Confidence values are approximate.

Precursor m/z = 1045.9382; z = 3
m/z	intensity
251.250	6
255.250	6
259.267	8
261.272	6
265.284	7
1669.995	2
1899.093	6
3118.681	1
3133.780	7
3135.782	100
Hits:
1. (tmtpro)-NYSMIVNNLLK(tmtpro)PISVESSSK(tmtpro) (confidence 0.60)
Observed mass: 3134.793 Da
What each peak is: 1670.00 is y10; 1899.09 is b11; 3135.78 is p

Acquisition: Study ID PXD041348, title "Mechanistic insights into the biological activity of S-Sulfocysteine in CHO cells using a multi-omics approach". Biological source: Cricetulus griseus. Conditions of this sample: run type: fraction series; strain: CHO-K1 GS; material: cells; extract: tryptic peptides, high pH reversed-phase fraction; fraction: fraction 4. The digestion used trypsin. Mass spectrometer: timsTOF Pro.